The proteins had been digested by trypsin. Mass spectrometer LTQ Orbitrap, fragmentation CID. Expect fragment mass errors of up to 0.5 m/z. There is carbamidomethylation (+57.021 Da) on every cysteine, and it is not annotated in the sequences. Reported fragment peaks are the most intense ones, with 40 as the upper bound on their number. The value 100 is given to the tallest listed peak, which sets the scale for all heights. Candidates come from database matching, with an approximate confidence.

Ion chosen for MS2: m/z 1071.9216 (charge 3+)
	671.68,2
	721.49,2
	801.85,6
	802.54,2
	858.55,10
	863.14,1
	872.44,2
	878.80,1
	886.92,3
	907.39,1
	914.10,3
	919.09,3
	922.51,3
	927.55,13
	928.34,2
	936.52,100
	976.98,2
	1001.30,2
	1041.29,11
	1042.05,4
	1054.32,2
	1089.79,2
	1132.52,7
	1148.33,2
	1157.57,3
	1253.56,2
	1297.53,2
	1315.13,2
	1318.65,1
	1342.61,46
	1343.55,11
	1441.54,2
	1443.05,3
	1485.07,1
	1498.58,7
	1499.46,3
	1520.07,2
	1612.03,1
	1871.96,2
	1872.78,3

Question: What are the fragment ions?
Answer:
922.51	y8
1132.52	y10
1342.61	y12
1498.58	y14
1157.57	y22^2
1315.13	y24^2
1001.30	b10
801.85	b16^2
858.55	b17^2
886.92	b18^2
936.52	b19^2
1041.29	b21^2
1520.07	b30^2
927.55	b19-H2O^2
872.44	a9
1343.55	y12 iso1
1499.46	y14 iso1

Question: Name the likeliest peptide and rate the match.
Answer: AGNKGTGKWTSQSALDLGVPLPLITESVFAR - confident

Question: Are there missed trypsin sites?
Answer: Total missed: 2 (after K4 and K8).

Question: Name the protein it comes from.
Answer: 6-phosphogluconate dehydrogenase, decarboxylating (C8U37_10721, A0A2T5ILF1), residues 258 to 288.

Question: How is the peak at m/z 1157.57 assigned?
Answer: It is y22^2 at m/z 1157.57: the last 22 residues (TSQSALDLGVPLPLITESVFAR), charge 2+.

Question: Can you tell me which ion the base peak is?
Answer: m/z 936.52: b19^2, the first 19 residues (AGNKGTGKWTSQSALDLGV), charge 2+.